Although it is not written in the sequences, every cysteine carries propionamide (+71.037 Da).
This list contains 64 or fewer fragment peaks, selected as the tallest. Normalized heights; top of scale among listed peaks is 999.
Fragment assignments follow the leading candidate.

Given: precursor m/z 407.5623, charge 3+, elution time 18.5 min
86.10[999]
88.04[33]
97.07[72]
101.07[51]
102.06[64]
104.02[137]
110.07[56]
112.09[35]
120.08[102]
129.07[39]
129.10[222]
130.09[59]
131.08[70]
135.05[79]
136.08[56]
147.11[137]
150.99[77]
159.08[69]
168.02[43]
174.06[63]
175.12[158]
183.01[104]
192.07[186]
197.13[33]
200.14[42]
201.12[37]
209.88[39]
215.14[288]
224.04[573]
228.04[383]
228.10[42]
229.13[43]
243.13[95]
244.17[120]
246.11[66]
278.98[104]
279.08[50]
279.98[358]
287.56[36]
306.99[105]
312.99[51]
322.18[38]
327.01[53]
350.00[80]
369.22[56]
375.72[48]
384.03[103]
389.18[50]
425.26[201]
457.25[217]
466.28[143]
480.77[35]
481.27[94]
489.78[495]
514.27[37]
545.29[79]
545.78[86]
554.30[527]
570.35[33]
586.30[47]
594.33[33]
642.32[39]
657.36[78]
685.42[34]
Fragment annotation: 86.10 imm L/I, 554.30 y(9) 2+, 489.78 y(8) 2+, 215.14 a(2), 425.26 y(7) 2+, 175.12 y(1), 466.28 y(4), 243.13 b(2), 481.27 y(8)-NH3 2+, 545.78 y(9)-NH3 2+, 545.29 y(9)-H2O 2+, 102.06 imm E, 369.22 y(3), 101.07 imm Q, 375.72 y(6) 2+, 112.09 imm R-NH3, 480.77 y(8)-H2O 2+, 594.33 y(5)
Match: LEEVRQPPPR
Probability: 0.99
Elemental formula: C53H89N17O16
Precursor mass error: -1.8 ppm
Explained intensity: 44%
Backbone bonds with an ion: 8 of 9
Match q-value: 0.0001
Protein's organism: Mus musculus
Precursor neutral mass: 1219.665 Da

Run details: Origin (species): Mus musculus. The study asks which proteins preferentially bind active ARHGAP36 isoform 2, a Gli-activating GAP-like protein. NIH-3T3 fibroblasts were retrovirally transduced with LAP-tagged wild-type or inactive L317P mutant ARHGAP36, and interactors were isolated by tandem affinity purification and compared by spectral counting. Digested with trypsin.